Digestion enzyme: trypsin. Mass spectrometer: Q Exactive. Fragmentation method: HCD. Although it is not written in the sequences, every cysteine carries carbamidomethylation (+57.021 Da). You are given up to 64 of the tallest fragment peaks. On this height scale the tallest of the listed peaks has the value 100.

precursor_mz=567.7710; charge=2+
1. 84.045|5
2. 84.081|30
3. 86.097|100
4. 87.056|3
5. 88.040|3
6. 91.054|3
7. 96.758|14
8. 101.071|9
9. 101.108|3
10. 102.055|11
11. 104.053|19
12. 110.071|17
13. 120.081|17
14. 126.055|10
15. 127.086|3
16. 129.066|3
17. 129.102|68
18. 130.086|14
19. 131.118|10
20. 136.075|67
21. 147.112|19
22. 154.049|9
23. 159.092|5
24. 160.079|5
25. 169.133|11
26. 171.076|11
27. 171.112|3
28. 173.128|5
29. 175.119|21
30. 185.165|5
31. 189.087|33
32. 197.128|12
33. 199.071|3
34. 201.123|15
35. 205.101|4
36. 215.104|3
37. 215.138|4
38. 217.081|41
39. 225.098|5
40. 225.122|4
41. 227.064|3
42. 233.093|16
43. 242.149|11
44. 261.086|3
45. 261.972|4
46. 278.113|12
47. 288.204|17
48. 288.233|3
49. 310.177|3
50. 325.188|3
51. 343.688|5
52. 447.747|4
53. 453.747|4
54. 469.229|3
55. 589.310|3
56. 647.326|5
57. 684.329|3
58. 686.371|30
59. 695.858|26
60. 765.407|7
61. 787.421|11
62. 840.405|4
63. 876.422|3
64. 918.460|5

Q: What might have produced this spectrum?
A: SEMTPEELAK
Posterior probability: 99%

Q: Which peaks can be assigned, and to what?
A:
E-H2O immonium 84.045
K-NH3 immonium 84.081
L/I immonium 86.097
K immonium 101.108
E immonium 102.055
M immonium 104.053
y1-H2O+ 129.102
y1-NH3+ 130.086
y1+ 147.112
a2+ 189.087
b2-H2O+ 199.071
y2-NH3+ 201.123
b2+ 217.081
y6++ 343.688
internal PEEL 469.229
y5+ 589.310
y6+ 686.371
y7+ 787.421
y8+ 918.460

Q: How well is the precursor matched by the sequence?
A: theoretical_mz=567.7710; error=0.0 ppm.